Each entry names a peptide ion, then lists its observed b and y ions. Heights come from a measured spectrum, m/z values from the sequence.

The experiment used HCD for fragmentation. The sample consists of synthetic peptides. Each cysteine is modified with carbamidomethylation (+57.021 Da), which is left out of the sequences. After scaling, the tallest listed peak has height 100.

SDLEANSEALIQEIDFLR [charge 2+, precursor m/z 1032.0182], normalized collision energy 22
175.119 22 y1
288.203 15 y2
316.150 18 b3
435.271 16 y3
445.193 23 b4
516.230 26 b5
550.298 51 y4
630.273 15 b6
663.382 25 y5
717.305 17 b7
792.425 32 y6
809.925 9 y14++
846.348 15 b8
874.447 7 y15++
917.385 23 b9
920.484 100 y7
930.989 10 y16++
1030.469 29 b10
1033.568 81 y8
1143.553 30 b11
1146.652 48 y9
1217.689 60 y10
1271.611 4 b12
1346.731 28 y11
1400.654 6 b13
1433.763 37 y12
1513.738 10 b14
1547.806 38 y13
1618.844 27 y14
1747.886 3 y15
1888.917 4 b17

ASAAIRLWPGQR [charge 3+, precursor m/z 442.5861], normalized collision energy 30
159.076 13 b2
175.119 8 y1
229.130 7 y4++
230.114 3 b3
342.214 2 b7++
360.199 5 y3
456.762 3 y7++
457.252 31 y4
513.304 17 y8++
548.822 46 y9++
570.336 3 b6
584.341 100 y10++
627.857 65 y11++
643.331 5 y5
683.420 6 b7
756.415 5 y6
869.499 2 b8

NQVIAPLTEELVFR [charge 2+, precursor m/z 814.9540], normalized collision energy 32
175.119 4 y1
243.109 87 b2
322.187 2 y2
342.177 68 b3
421.256 1 y3
455.261 11 b4
526.298 5 b5
534.340 4 y4
552.308 4 y9++
663.382 6 y5
792.425 1 y6
893.473 5 y7
1006.557 3 y8
1103.609 100 y9
1174.647 65 y10
1287.731 59 y11
1386.799 25 y12

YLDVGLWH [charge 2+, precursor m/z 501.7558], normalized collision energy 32
156.077 100 y1
277.155 30 b2
342.156 91 y2
392.182 31 b3
455.240 6 y3
512.262 45 y4
611.330 31 y5
726.357 86 y6
839.441 24 y7

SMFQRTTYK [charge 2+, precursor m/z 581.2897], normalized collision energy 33
147.113 43 y1
219.080 29 b2
310.176 23 y2
366.148 5 b3
376.181 1 b6++
411.224 5 y3
472.253 36 y7++
512.271 6 y4
537.774 18 y8++
650.308 10 b5
668.373 18 y5
751.356 8 b6
796.431 37 y6
852.403 37 b7
943.500 100 y7
1015.467 25 b8
1074.540 5 y8

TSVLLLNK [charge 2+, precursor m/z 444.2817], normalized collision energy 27
147.113 8 y1
189.087 56 b2
261.156 27 y2
288.155 16 b3
300.708 1 y5++
350.242 7 y6++
374.240 31 y3
401.239 7 b4
487.324 51 y4
514.324 3 b5
600.408 100 y5
699.476 96 y6
786.508 30 y7

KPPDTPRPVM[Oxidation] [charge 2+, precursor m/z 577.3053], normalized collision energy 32
166.053 6 y1
226.155 10 b2
362.174 1 y3
438.235 2 b4
464.731 15 y8++
494.782 1 b9++
513.258 100 y9++
615.328 8 y5
716.376 14 y6
831.403 7 y7
928.456 55 y8
1025.508 9 y9

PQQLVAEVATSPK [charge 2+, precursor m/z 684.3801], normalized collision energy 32
147.113 4 y1
226.119 100 b2
244.166 36 y2
331.198 16 y3
354.177 65 b3
432.245 10 y4
467.261 31 b4
503.282 15 y5
566.330 15 b5
602.351 16 y6
637.367 3 b6
731.393 18 y7
766.409 7 b7
802.430 73 y8
865.478 7 b8
901.499 63 y9
1014.583 54 y10
1142.642 74 y11
1270.700 8 y12

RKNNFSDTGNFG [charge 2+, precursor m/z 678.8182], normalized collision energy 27
223.108 41 y2
337.151 8 y3
399.246 6 b3
431.712 6 b7++
482.236 8 b8++
495.220 11 y5
510.746 8 b9++
513.289 6 b4
567.768 100 b10++
641.302 70 b11++
747.390 9 b6
862.417 35 b7
963.464 12 b8
1020.486 19 b9
1134.529 48 b10

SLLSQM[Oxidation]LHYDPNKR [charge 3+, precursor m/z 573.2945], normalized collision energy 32
175.119 16 y1
201.123 69 b2
257.658 4 y4++
303.214 2 y2
314.207 7 b3
401.239 1 b4
465.233 9 y7++
514.310 91 y4
521.775 4 y8++
595.293 13 y9++
629.337 13 y5
651.313 8 b11++
659.322 11 y10++
676.333 3 b6
702.838 100 y11++
708.335 4 b12++
759.380 100 y12++
792.400 20 y6
815.922 1 y13++
929.459 22 y7
1042.543 7 y8
1189.578 2 y9

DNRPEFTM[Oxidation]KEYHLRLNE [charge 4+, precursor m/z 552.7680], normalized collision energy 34
148.060 76 y1
193.593 6 b3++
230.077 10 b2
261.149 5 y6+++
262.103 10 y2
306.640 10 b5++
380.175 4 b6++
386.178 46 b3
391.219 24 y6++
430.698 10 b7++
472.751 24 y7++
483.231 3 b4
483.910 5 y11+++
531.289 42 y4
532.933 6 y12+++
537.272 35 y8++
601.320 43 y9++
608.298 7 y14+++
612.274 100 b5
632.785 9 b10++
644.373 66 y5
649.656 6 b15+++
660.332 8 y15+++
674.838 26 y10++
687.671 5 b16+++
698.346 12 y16+++
725.361 22 y11++
759.342 28 b6
781.432 23 y6
798.896 9 y12++
860.390 7 b7
944.495 22 y7
1073.537 14 y8
1201.632 3 y9

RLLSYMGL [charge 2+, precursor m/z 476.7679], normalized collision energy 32
132.102 56 y1
189.123 67 y2
270.192 2 b2
320.164 8 y3
383.277 6 b3
470.309 18 b4
633.372 100 b5
764.412 69 b6
821.434 59 b7